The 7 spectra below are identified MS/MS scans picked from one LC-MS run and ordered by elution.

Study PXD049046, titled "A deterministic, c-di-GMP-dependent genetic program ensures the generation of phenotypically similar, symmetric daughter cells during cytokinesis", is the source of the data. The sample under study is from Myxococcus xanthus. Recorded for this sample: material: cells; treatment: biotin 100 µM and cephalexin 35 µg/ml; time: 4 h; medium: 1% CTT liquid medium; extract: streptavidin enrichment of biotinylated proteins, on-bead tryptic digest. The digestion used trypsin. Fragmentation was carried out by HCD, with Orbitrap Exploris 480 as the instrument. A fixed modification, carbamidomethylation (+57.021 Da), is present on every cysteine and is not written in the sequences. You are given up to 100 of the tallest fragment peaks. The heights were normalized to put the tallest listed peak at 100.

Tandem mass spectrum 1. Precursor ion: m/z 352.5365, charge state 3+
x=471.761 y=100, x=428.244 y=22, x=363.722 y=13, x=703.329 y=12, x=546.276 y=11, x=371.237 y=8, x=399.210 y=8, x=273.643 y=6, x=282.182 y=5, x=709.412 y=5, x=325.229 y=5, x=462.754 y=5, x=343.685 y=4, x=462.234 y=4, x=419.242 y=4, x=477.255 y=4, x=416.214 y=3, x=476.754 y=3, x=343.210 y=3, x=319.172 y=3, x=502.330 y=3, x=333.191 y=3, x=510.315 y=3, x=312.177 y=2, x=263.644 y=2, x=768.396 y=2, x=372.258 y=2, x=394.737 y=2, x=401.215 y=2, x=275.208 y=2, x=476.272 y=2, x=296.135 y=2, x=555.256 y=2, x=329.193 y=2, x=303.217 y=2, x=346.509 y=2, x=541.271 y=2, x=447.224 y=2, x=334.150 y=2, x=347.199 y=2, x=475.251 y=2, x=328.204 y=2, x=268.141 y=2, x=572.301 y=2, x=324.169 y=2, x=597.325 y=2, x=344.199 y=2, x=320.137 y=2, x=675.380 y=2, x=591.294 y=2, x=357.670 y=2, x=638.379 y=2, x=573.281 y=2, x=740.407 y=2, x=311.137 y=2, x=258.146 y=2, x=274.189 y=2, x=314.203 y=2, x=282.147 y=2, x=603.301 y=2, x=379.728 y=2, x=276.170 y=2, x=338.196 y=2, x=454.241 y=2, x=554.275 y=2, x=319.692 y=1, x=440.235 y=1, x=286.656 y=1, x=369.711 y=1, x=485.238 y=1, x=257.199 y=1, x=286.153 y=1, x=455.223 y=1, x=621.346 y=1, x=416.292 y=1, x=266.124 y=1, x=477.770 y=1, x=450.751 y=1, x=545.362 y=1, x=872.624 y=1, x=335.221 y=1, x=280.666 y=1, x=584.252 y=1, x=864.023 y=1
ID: LSEAQRPVR
How sure: very strong, 99%
Modifications: none
Error: -0.6 ppm
Precursor neutral mass: 1054.588 Da
Fragment ions:
- 274.189: y2
- 319.692: y5-NH3²⁺
- 328.204: y5²⁺
- 363.722: y6²⁺
- 371.237: y3
- 419.242: y7-H2O²⁺
- 428.244: y7²⁺
- 462.754: y8-H2O²⁺
- 471.761: y8²⁺
- 510.315: y4-NH3
- 638.379: y5-NH3
- 709.412: y6-NH3

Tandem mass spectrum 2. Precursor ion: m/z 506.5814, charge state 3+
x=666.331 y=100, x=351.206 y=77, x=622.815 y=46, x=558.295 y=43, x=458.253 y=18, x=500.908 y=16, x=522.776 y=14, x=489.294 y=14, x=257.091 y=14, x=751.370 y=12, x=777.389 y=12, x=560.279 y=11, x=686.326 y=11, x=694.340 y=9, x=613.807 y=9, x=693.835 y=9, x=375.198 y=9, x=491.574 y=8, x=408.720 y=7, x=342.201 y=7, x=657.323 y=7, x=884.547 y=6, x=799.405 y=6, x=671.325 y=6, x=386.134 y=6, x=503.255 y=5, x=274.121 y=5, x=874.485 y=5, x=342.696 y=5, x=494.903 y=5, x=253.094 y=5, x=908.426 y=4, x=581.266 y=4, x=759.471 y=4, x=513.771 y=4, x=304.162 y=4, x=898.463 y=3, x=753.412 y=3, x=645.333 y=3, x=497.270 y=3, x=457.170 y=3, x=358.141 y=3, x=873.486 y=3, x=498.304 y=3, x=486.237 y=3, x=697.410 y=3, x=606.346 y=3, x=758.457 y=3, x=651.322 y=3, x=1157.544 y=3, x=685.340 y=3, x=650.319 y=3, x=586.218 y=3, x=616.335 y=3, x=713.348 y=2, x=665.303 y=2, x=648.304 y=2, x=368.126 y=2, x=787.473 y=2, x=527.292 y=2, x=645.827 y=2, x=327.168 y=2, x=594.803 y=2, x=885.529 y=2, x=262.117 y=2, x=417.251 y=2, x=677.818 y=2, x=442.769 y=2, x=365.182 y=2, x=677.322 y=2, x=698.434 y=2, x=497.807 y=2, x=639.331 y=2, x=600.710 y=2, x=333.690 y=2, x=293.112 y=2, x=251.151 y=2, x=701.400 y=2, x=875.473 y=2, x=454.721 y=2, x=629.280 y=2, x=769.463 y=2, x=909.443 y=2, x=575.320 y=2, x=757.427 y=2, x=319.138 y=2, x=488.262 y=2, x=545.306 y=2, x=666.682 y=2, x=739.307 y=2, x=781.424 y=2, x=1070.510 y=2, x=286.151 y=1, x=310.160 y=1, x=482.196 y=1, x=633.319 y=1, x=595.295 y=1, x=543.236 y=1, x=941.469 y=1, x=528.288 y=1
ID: WSEAEVDQRLER
How sure: very strong, 98%
Modifications: none
Error: -3.1 ppm
Precursor neutral mass: 1516.722 Da
Fragment ions:
- 274.121: b2
- 286.151: y2-H2O
- 304.162: y2
- 342.201: y5-H2O²⁺
- 342.696: y5-NH3²⁺
- 351.206: y5²⁺
- 408.720: y6²⁺
- 458.253: y7²⁺
- 500.908: precursor-NH3³⁺
- 513.771: y8-H2O²⁺
- 522.776: y8²⁺
- 527.292: QRLE internal
- 558.295: y9²⁺
- 613.807: y10-H2O²⁺
- 622.815: y10²⁺
- 657.323: y11-H2O²⁺
- 666.331: y11²⁺
- 701.400: y5
- 799.405: y6-NH3

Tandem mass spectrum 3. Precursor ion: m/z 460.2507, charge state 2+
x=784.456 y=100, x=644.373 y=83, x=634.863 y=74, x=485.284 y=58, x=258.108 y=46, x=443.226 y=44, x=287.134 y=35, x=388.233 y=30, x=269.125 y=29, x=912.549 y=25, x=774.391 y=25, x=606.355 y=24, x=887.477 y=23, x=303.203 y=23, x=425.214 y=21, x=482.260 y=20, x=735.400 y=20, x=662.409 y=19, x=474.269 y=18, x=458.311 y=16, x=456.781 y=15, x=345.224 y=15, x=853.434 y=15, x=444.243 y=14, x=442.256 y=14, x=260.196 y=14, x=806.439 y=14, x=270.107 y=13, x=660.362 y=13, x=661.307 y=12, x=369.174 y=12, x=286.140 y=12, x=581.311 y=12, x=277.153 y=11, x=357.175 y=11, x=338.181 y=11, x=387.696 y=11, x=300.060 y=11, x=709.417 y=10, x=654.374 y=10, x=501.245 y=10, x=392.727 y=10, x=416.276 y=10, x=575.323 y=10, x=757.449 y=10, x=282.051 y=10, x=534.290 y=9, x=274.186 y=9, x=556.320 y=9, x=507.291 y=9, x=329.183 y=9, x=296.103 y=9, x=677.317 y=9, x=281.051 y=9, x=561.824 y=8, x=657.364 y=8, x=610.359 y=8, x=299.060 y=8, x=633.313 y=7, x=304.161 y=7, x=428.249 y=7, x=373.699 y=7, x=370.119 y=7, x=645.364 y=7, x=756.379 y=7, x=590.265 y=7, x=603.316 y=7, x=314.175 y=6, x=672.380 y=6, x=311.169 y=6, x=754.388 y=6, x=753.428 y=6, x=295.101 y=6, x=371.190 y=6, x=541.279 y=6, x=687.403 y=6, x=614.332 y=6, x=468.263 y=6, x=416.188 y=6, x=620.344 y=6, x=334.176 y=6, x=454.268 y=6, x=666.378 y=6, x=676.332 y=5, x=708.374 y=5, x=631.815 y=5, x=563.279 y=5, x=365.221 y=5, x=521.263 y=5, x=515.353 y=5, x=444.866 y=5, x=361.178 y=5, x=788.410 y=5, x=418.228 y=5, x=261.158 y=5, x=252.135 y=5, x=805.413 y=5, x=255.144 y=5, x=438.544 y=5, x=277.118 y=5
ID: EQGFLAVR
How sure: strong, 85%
Modifications: none
Error: -5.9 ppm
Precursor neutral mass: 918.487 Da
Fragment ions:
- 258.108: b2
- 274.186: y2
- 287.134: a3
- 345.224: y3
- 458.311: y4
- 645.364: y6-NH3
- 662.409: y6

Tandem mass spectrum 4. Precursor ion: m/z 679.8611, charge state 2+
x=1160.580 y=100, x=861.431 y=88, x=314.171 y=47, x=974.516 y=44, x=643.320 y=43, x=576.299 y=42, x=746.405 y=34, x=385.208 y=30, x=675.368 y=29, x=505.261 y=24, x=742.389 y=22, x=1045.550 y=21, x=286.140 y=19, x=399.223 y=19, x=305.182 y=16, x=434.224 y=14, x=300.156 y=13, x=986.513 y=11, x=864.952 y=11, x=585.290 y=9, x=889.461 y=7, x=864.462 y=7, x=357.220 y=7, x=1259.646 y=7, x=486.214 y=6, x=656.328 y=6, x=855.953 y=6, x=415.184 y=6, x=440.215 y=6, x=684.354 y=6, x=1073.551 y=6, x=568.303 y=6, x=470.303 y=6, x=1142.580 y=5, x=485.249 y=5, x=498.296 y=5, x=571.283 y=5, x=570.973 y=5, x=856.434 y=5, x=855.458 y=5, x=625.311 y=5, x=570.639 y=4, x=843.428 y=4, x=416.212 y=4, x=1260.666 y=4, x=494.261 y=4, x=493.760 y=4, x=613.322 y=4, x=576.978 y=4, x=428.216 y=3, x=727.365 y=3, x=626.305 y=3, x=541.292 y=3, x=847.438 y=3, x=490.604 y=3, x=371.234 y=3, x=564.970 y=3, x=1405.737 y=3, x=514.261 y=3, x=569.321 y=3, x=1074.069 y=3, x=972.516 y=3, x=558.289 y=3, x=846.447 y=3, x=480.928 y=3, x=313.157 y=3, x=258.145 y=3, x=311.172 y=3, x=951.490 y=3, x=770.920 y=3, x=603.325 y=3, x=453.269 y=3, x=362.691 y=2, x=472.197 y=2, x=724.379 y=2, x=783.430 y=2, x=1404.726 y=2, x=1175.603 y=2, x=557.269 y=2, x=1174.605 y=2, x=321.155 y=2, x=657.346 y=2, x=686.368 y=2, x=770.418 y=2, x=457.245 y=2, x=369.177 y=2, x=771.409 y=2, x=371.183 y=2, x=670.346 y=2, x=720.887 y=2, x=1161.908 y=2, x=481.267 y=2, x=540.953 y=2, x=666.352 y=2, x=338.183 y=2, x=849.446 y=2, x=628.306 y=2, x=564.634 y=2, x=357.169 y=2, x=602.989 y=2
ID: VVDALDAVAAETGK
How sure: very strong, 99%
Modifications: none
Error: -0.9 ppm
Precursor neutral mass: 1357.708 Da
Fragment ions:
- 286.140: VDA internal
- 300.156: DAL internal
- 305.182: y3
- 314.171: b3
- 385.208: b4
- 399.223: VDAL internal
- 415.184: DALD internal
- 416.212: y4-H2O
- 434.224: y4
- 498.296: b5
- 505.261: y5
- 558.289: y6-H2O
- 576.299: y6
- 613.322: b6
- 666.352: b7-H2O
- 675.368: y7
- 684.354: b7
- 746.405: y8
- 783.430: b8
- 843.428: y9-H2O
- 861.431: y9
- 974.516: y10
- 1045.550: y11
- 1160.580: y12
- 1259.646: y13

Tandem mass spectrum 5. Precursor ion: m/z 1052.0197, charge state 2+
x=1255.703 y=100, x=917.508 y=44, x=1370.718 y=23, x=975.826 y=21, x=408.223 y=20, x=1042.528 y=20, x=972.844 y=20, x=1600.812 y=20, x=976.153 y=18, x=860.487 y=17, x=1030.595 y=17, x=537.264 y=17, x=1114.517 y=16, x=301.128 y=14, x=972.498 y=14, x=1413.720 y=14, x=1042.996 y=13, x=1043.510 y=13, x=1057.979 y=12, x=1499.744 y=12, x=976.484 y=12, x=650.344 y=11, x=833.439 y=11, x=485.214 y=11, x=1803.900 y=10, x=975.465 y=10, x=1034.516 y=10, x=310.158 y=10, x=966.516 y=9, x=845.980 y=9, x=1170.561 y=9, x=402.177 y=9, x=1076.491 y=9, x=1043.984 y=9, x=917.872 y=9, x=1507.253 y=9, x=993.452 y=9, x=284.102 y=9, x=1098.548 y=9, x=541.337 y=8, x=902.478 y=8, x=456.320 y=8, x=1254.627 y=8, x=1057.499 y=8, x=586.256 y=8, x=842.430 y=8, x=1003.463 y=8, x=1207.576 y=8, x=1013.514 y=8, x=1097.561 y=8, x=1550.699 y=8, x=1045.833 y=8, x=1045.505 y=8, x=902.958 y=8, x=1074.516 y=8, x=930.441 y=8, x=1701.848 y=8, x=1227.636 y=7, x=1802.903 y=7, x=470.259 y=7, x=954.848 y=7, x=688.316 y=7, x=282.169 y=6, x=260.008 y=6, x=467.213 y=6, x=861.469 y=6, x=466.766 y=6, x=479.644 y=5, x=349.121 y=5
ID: WNTTTEDPQLGPLLEGFGK
How sure: very strong, 99%
Modifications: none
Error: -3.4 ppm
Precursor neutral mass: 2102.025 Da
Fragment ions:
- 284.102: b2-NH3
- 301.128: b2
- 402.177: b3
- 408.223: y4
- 485.214: b4-H2O
- 537.264: y5
- 586.256: b5-H2O
- 650.344: y6
- 842.430: y16-H2O²⁺
- 860.487: y8
- 917.508: y9
- 1030.595: y10
- 1043.510: precursor-NH3²⁺
- 1255.703: y12
- 1370.718: y13
- 1600.812: y15
- 1701.848: y16
- 1802.903: y17
- 1803.900: y17 13C

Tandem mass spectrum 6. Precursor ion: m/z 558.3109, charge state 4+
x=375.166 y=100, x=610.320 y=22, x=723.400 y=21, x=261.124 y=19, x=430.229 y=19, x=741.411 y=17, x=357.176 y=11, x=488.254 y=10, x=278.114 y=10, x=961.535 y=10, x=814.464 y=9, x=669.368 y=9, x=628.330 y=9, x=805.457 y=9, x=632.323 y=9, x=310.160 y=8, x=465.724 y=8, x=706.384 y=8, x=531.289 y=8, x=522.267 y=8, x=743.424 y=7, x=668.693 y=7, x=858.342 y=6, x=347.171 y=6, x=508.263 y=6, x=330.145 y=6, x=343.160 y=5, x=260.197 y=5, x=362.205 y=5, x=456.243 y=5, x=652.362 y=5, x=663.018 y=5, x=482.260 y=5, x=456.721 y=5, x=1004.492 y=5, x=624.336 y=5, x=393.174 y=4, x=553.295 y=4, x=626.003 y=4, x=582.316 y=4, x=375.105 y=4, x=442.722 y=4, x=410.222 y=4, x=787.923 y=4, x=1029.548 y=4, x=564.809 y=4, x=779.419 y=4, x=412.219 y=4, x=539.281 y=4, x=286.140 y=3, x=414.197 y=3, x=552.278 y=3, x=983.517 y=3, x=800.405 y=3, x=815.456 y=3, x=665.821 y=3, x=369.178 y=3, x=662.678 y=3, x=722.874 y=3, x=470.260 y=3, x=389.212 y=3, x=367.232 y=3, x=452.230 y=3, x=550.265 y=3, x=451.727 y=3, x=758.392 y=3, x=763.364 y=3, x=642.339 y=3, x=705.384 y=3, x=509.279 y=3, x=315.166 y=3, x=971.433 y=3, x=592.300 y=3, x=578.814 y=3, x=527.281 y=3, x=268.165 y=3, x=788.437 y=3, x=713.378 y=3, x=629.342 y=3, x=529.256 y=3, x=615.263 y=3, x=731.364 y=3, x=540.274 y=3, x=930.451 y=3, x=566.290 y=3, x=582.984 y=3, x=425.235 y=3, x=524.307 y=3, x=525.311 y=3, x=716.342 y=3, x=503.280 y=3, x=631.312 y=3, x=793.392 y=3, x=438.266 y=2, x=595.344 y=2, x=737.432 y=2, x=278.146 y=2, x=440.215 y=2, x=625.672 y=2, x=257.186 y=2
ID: LLEGAHPLTSHLFASLLPEGK
How sure: strong, 90%
Modifications: none
Error: -0.6 ppm
Precursor neutral mass: 2229.214 Da
Fragment ions:
- 315.166: y3-H2O
- 412.219: y4-H2O
- 430.229: y4
- 525.311: y5-H2O
- 578.814: b11²⁺
- 582.984: y16³⁺
- 625.672: y18³⁺
- 626.003: y18³⁺ 13C
- 668.693: y19³⁺
- 706.384: y20³⁺
- 743.424: y7
- 787.923: b15²⁺
- 805.457: y15²⁺
- 814.464: y8
- 961.535: y9

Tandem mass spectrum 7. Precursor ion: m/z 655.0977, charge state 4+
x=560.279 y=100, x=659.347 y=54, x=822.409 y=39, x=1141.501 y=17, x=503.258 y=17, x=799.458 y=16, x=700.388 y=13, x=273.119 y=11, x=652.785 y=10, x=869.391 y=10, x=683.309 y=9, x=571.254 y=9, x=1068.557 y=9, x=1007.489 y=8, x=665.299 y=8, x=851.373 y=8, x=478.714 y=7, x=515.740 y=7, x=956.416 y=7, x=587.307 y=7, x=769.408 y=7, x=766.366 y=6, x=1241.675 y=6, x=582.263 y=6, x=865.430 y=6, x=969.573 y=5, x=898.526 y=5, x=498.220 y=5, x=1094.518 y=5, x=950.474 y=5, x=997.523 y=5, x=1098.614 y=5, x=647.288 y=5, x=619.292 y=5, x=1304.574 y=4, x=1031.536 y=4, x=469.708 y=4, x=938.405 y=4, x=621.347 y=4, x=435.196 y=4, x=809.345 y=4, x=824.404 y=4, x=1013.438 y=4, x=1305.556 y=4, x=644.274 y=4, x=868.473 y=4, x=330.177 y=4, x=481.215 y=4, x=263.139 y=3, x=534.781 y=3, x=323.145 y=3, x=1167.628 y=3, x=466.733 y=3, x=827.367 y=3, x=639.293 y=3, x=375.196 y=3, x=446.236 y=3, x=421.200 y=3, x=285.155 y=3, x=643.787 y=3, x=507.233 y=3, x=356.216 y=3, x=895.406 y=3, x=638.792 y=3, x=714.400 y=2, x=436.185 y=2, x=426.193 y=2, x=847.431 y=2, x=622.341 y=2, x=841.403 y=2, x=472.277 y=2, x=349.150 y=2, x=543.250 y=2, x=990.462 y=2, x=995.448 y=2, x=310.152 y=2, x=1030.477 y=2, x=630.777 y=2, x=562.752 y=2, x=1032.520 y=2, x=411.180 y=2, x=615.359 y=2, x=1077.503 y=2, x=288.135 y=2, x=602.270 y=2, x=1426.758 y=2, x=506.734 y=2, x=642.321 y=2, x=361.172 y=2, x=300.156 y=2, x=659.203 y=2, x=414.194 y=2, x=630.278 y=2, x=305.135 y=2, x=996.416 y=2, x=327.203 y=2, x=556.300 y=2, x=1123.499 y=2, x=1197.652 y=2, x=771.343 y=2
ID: QHAPNAFVINVANPLDAMVFALHK
How sure: strong, 90%
Modifications: none
Error: -0.7 ppm
Precursor neutral mass: 2616.362 Da
Fragment ions:
- 310.152: b6²⁺
- 587.307: b11-H2O²⁺
- 602.270: b6-NH3
- 615.359: y5
- 619.292: b6
- 621.347: y11²⁺
- 766.366: b7
- 847.431: b8-H2O
- 865.430: b8
- 868.473: y16-NH3²⁺
- 1031.536: y9
- 1167.628: b22²⁺
- 1241.675: y11
- 1426.758: y13
Likely co-fragmented peptide: NAHSATTWSGQYVGGAEAR, 3+, precursor 654.97. Ions: b3 323.145, y4 446.236, b5 481.215, y5 503.258, y6 560.279, b6 582.263, y7 659.347, b7 683.309, y8 822.409, b8 869.391, y9 950.474, y10 1007.489, b11 1141.501, b12 1304.574